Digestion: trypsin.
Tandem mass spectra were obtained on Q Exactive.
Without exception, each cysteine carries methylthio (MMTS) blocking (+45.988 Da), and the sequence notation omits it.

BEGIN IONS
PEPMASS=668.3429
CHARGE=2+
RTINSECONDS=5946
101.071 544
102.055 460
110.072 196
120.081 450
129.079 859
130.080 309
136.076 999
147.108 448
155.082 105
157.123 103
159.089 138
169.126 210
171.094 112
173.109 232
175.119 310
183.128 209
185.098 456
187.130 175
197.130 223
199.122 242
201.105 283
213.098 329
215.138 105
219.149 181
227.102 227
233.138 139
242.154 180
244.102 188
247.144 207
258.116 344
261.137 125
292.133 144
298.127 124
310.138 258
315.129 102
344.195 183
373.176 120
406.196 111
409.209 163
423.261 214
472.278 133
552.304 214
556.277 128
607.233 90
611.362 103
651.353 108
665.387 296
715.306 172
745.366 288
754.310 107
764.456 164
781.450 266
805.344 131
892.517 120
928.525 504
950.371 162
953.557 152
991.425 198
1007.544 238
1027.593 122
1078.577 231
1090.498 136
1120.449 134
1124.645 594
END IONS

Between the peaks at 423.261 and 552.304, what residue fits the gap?
The distance between the peaks is 129.043, which fits the residue mass of glutamate (E), 129.043.

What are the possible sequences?
GAEADQVIEYLK (0.99)

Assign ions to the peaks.
y3 +YLK 423.261; y4 +E 552.304; y5 +I 665.387; y6 +V 764.456; y7 +Q 892.517; y8 +D 1007.544; y9 +A 1078.577; a2 101.071; imm(E) 102.055; imm(Y) 136.076
Apparently also in the isolation window: DPPVFIPAPVER, 2+, precursor 668.87. Ions: y1 175.119; b3 310.138; b4 409.209; b5 556.277; y8 928.525; y9 1027.593; y10 1124.645